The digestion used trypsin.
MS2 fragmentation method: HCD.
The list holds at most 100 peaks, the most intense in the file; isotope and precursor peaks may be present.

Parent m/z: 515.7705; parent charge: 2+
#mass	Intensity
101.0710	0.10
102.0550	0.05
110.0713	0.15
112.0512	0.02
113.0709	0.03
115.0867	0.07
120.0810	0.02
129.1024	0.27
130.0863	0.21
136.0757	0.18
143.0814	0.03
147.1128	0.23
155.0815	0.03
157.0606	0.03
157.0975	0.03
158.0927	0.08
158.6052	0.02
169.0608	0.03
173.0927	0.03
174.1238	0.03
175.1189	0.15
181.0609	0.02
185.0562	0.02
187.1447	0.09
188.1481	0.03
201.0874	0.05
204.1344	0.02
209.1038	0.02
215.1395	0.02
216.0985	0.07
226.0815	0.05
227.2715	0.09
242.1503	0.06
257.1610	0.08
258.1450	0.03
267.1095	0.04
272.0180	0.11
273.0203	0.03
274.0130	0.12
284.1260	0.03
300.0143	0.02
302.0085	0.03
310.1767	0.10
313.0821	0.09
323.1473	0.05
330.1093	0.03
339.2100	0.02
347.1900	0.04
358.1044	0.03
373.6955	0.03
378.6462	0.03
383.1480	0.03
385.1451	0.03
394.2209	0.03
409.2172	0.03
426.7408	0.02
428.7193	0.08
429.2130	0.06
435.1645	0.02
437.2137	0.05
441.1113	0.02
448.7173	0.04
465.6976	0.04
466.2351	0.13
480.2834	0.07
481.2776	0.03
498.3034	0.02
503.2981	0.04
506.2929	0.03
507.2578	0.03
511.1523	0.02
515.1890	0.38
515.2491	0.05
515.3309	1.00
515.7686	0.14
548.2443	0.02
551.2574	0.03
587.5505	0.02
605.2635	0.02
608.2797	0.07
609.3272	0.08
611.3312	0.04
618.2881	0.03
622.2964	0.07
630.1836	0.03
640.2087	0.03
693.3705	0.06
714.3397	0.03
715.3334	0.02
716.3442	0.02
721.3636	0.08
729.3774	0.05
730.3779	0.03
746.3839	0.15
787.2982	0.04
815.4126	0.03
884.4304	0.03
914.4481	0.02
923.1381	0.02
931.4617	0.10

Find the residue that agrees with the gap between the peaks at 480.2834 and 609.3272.
A residue mass of 129.0426, that of glutamate (E), matches the observed gap of 129.0438.

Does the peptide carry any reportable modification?
No modifications to list.

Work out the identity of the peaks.
147.1128 = y1 | 310.1767 = y2 | 480.2834 = y4 | 609.3272 = y5 | 746.3839 = y6 | 373.6955 = y6^2+ | 931.4617 = y8 | 466.2351 = y8^2+ | 157.0975 = b2 | 551.2574 = b5 | 608.2797 = b6 | 721.3636 = b7 | 884.4304 = b8 | 130.0863 = y1-NH3 | 428.7193 = y7-H2O^2+ | 429.2130 = y7-NH3^2+ | 129.1024 = a2 | 257.1610 = a3 | 693.3705 = a7 | 507.2578 = precursor-NH3^2+ | 515.7686 = precursor^2+ | 267.1095 = int(HE) | 323.1473 = int(GQH) | 437.2137 = int(HEGL) | 101.0710 = Imm-Q | 102.0550 = Imm-E | 110.0713 = Imm-H | 136.0757 = Imm-Y

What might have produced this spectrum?
- VGQHEGLYK, 99%

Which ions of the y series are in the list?
y1, y2, y4, y5, y6 and y8.

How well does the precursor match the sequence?
The calculated m/z is 515.7694, so the error is +2.0 ppm.